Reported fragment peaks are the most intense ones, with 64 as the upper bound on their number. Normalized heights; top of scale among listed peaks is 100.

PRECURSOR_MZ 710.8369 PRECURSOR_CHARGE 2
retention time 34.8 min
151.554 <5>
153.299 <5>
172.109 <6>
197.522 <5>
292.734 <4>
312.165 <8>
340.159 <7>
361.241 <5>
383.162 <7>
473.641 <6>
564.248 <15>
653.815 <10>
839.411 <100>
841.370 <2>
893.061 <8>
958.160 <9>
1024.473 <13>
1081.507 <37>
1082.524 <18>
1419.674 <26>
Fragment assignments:
  312.165 a5
  340.159 b5
  564.248 b9-H2O
  653.815 y18++
  839.411 y11
  1024.473 y14
  1081.507 y15
Candidates:
1) GGPGAGGGAPGAGGGGPGGR (confidence 0.60)
2) anything else (confidence 0.40)

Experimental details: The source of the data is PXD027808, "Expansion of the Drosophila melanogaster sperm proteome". Species sampled: Drosophila melanogaster. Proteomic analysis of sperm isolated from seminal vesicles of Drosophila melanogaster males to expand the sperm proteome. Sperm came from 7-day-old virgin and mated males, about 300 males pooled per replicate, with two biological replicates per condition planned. Recorded for this sample: strain: w1118; material: sperm from seminal vesicles; time: 7 days old; medium: cornmeal medium. Enzymatic digestion was performed using trypsin. The instrument in this experiment was Q Exactive.